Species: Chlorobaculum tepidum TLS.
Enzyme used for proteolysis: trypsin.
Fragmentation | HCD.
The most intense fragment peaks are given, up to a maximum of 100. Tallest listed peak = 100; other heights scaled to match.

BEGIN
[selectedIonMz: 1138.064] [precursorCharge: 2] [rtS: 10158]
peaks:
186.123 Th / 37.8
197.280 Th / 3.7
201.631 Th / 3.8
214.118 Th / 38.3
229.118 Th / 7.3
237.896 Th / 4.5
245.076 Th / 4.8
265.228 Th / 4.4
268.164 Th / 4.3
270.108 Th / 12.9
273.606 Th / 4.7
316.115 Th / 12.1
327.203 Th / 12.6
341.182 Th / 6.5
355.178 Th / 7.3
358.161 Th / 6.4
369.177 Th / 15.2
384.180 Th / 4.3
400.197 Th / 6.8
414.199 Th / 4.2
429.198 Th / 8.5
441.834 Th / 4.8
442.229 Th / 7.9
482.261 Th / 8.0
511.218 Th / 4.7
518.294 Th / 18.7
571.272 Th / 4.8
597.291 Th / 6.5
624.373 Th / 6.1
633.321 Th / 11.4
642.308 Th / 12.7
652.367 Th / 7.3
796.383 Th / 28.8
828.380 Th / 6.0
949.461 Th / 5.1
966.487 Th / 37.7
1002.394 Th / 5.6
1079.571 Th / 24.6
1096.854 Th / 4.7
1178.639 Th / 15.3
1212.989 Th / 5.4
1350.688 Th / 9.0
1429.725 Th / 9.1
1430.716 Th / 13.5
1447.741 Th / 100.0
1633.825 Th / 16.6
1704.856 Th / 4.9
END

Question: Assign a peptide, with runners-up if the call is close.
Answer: NVIDEAWPGDVIGLYDNGSLK - secure

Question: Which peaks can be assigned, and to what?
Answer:
186.123,a2
214.118,b2
229.118,internal-ID
245.076,internal-DE
270.108,internal-PGD
316.115,internal-DEA
327.203,b3
355.178,internal-AWP
358.161,internal-IDE
369.177,internal-PGDV
429.198,internal-IDEA
442.229,b4
482.261,internal-PGDVI
518.294,y5
571.272,b5
633.321,y6
642.308,b6
796.383,y7
828.380,b7
949.461,y9-NH3
966.487,y9
1079.571,y10
1178.639,y11
1350.688,y13
1429.725,y14-H2O
1430.716,y14-NH3
1447.741,y14
1633.825,y15
1704.856,y16

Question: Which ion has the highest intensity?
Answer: The peak at m/z 1447.741 is assigned to y14, which represents the last 14 residues (PGDVIGLYDNGSLK), charge 1+.

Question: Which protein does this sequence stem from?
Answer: Peptide chain release factor 3 (prfC, Q8KE72), residues 351 to 371.

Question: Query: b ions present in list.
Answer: b2, b3, b4, b5, b6 and b7.

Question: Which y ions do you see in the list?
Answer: y5, y6, y7, y9, y10, y11, y13, y14, y15 and y16.